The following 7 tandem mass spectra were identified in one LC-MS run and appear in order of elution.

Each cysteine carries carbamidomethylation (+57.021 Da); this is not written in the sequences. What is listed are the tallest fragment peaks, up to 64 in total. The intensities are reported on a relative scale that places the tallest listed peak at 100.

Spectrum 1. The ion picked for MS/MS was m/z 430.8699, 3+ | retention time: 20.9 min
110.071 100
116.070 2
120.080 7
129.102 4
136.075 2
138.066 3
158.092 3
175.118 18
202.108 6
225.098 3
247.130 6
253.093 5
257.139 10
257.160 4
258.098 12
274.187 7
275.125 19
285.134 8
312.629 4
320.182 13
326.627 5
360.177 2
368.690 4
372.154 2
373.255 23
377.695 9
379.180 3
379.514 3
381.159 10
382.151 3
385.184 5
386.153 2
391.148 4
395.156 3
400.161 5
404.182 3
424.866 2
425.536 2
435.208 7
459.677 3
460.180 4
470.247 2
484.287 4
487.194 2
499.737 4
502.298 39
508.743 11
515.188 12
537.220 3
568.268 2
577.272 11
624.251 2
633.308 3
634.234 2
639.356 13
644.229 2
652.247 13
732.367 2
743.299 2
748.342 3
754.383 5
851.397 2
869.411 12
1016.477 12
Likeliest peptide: HHFDDHEVVR [0.99]
Taxon: Prevotella intermedia
Residues the ladder does not order: none
Explained peaks:
* 110.071 = H immonium
* 120.080 = F immonium
* 138.066 = b2(2+)
* 158.092 = y1-NH3
* 175.118 = y1
* 225.098 = DH-CO internal
* 247.130 = a2
* 253.093 = DH internal
* 257.139 = HF-CO internal
* 257.160 = y2-NH3
* 274.187 = y2
* 275.125 = b2
* 285.134 = HF internal
* 320.182 = y5(2+)
* 326.627 = b5(2+)
* 368.690 = y6-H2O(2+)
* 373.255 = y3
* 377.695 = y6(2+)
* 385.184 = y9(3+)
* 386.153 = b6-H2O(2+)
* 395.156 = b6(2+)
* 400.161 = HFD internal
* 404.182 = b3-H2O
* 424.866 = p-H2O(3+)
* 435.208 = y7(2+)
* 459.677 = b7(2+)
* 484.287 = y4-H2O
* 499.737 = y8-H2O(2+)
* 502.298 = y4
* 508.743 = y8(2+)
* 515.188 = HFDD internal
* 537.220 = b4
* 568.268 = y9-H2O(2+)
* 577.272 = y9(2+)
* 624.251 = a5
* 634.234 = b5-H2O
* 639.356 = y5
* 652.247 = b5
* 754.383 = y6
* 851.397 = y7-H2O
* 869.411 = y7
* 1016.477 = y8

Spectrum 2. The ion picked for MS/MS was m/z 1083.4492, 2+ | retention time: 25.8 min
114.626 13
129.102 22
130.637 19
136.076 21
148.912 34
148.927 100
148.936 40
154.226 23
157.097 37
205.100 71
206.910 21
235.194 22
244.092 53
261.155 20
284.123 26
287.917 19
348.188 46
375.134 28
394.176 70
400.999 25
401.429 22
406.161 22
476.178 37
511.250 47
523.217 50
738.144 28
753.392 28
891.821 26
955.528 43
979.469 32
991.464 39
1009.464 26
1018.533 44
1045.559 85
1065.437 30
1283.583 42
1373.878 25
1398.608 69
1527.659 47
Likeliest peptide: TMQDYEDSENEANKYSNK [0.90]
Residues the ladder does not order: T1-D4, S8-A12, N13-K14, N17-K18
Explained peaks:
* 129.102 = y1-H2O
* 136.076 = Y immonium
* 205.100 = a2
* 261.155 = y2
* 348.188 = y3
* 375.134 = MQD internal
* 476.178 = b4
* 511.250 = y4
* 753.392 = y6
* 1283.583 = y11
* 1398.608 = y12
* 1527.659 = y13

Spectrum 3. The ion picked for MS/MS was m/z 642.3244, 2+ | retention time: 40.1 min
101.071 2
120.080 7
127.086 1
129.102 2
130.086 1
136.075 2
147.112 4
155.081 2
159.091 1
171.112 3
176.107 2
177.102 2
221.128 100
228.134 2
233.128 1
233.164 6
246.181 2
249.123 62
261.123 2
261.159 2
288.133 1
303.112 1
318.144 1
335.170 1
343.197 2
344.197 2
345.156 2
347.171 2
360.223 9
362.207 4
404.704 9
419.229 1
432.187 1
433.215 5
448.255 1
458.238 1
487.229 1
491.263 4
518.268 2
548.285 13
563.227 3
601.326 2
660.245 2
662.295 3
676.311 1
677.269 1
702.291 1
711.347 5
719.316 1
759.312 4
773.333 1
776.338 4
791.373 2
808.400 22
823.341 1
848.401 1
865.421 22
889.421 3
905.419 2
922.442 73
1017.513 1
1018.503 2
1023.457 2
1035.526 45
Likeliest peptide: TFLGGPYGMNVK [0.99]
Residues the ladder does not order: T1-F2
Explained peaks:
* 120.080 = F immonium
* 127.086 = GP-CO internal
* 129.102 = y1-H2O
* 130.086 = y1-NH3
* 136.075 = Y immonium
* 147.112 = y1
* 155.081 = GP internal
* 171.112 = LG internal
* 221.128 = a2
* 228.134 = LGG internal
* 233.128 = PY-CO internal
* 233.164 = FL-CO internal
* 246.181 = y2
* 249.123 = b2
* 261.123 = PY internal
* 261.159 = FL internal
* 303.112 = GMN internal
* 318.144 = GPY internal
* 343.197 = y3-NH3
* 344.197 = b3-H2O
* 345.156 = MNV internal
* 360.223 = y3
* 362.207 = b3
* 404.704 = y7(2+)
* 419.229 = b4
* 433.215 = y8(2+)
* 458.238 = b5-H2O
* 491.263 = y4
* 518.268 = y10(2+)
* 548.285 = y5
* 563.227 = PYGMN internal
* 662.295 = PYGMNV internal
* 711.347 = y6
* 791.373 = y7-NH3
* 808.400 = y7
* 848.401 = y8-NH3
* 865.421 = y8
* 905.419 = y9-NH3
* 922.442 = y9
* 1018.503 = y10-NH3
* 1035.526 = y10

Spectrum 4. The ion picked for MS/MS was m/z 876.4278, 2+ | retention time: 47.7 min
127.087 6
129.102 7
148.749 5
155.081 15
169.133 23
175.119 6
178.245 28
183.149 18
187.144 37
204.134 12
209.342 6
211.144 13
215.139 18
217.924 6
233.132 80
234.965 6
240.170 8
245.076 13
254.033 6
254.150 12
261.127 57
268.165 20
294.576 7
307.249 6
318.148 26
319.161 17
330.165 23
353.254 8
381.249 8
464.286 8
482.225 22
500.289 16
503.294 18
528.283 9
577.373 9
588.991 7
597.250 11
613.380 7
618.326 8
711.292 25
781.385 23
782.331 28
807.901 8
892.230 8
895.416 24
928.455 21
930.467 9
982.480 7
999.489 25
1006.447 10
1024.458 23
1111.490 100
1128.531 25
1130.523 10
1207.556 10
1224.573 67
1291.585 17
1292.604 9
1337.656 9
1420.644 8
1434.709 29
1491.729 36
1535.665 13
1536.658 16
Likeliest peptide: M(ox)IGPIISELANDYDGK [0.99]
Taxon: Prevotella intermedia
Residues the ladder does not order: M1-I2, G15-K16
Explained peaks:
* 127.087 = GP-CO internal
* 129.102 = y1-H2O
* 155.081 = GP internal
* 183.149 = PI-CO internal
* 204.134 = y2
* 211.144 = PI internal
* 233.132 = a2
* 254.150 = b3-CH4SO
* 261.127 = b2
* 268.165 = IGP internal
* 318.148 = b3
* 319.161 = y3
* 330.165 = ISE internal
* 381.249 = IGPI internal
* 464.286 = b5-CH4SO
* 482.225 = y4
* 500.289 = a5
* 528.283 = b5
* 577.373 = b6-CH4SO
* 597.250 = y5
* 711.292 = y6
* 782.331 = y7
* 895.416 = y8
* 1006.447 = y9-H2O
* 1024.458 = y9
* 1111.490 = y10
* 1207.556 = y11-NH3
* 1224.573 = y11
* 1337.656 = y12
* 1434.709 = y13
* 1491.729 = y14

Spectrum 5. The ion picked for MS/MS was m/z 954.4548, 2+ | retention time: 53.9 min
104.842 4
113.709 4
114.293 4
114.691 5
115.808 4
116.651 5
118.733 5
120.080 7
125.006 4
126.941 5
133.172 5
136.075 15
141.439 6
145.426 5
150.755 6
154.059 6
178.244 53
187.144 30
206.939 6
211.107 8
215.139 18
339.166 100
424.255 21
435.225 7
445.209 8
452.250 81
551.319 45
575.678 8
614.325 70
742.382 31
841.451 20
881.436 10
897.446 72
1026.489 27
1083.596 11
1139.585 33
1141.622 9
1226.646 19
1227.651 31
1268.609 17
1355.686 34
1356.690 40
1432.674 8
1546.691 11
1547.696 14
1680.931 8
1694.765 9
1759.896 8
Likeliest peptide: TLFDYELEPEVYSFR [0.90]
Residues the ladder does not order: T1-L2, D4-Y5, P9-R15
Explained peaks:
* 120.080 = F immonium
* 136.075 = Y immonium
* 187.144 = a2
* 215.139 = b2
* 897.446 = y7
* 1026.489 = y8
* 1139.585 = y9
* 1268.609 = y10
* 1546.691 = y12
* 1547.696 = y12 13C

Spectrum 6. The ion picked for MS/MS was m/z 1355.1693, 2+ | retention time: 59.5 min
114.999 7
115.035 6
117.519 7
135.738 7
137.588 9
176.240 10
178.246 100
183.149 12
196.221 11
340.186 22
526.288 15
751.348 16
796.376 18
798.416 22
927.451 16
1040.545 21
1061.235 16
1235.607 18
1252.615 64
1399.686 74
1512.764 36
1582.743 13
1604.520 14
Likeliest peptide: IDSPIEGEADAVIFPDIEAGNVFYK [0.90]
Residues the ladder does not order: I1-I5, E6-V12, P15-D16, A19-K25
Explained peaks:
* 340.186 = PIE internal
* 526.288 = b5
* 798.416 = y7
* 927.451 = y8
* 1040.545 = y9
* 1235.607 = y11-NH3
* 1252.615 = y11
* 1399.686 = y12
* 1512.764 = y13

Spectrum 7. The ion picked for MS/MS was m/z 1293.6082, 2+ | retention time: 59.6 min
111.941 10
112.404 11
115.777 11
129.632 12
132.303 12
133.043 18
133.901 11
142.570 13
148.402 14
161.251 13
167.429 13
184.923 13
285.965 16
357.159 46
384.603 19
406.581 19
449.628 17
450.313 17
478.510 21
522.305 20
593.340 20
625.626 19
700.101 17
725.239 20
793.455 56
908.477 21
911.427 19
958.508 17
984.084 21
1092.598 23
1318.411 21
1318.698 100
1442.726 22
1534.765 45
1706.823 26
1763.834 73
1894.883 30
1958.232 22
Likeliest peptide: ITCIGFMGGDSEPEAIDSLAAYLR [0.90]
Residues the ladder does not order: I1-F6, G9-D10, S11-E12, P13-E14, A15-I16, S18-L19, A21-R24
Explained peaks:
* 133.043 = C(cam) immonium
* 357.159 = b3-H2O
* 522.305 = y4
* 593.340 = y5
* 793.455 = y7
* 908.477 = y8
* 1092.598 = y10
* 1318.698 = y12
* 1534.765 = y14
* 1706.823 = y16
* 1763.834 = y17
* 1894.883 = y18

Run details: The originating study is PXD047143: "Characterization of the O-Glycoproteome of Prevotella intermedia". Material from Prevotella intermedia ATCC 25611 = DSM 20706 was analysed. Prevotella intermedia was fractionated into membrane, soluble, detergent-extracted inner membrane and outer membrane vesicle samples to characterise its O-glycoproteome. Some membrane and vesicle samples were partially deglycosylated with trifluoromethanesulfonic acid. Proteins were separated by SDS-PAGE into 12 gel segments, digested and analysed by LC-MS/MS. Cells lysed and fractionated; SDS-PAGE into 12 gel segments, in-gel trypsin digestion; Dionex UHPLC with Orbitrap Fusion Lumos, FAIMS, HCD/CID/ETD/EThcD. Sample details: strain: ATCC 25611. The enzyme used for digestion was trypsin. Data acquired on Orbitrap Fusion Lumos.